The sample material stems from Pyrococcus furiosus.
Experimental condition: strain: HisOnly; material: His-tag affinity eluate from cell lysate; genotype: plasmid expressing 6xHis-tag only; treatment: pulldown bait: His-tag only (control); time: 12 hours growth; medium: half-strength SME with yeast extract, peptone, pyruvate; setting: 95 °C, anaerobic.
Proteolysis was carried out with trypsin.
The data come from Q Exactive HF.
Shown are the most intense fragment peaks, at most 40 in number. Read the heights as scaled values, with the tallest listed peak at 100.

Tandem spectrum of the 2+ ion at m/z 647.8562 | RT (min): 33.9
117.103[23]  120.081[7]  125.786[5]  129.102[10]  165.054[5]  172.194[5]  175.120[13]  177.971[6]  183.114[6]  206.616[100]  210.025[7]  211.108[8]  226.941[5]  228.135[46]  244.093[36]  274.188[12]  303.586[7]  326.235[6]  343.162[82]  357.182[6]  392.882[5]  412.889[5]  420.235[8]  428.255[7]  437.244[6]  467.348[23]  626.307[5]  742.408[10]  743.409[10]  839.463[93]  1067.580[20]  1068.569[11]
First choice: VQDIPPLEEVR
Probability: 0.99
Modifications: none | Elemental formula: C57H95N15O19 | Explained intensity: 56% | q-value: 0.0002 | Taxon: Pyrococcus furiosus | Order not fixed by the main ion series: V1-Q2, P6-E9
Assigned peaks:
mz,ion
175.120,y1+
211.108,b2-NH3+
228.135,b2+
244.093,internal QD
274.188,y2+
343.162,b3+
420.235,y7++
437.244,internal PPLE
742.408,y6+
839.463,y7+
1067.580,y9+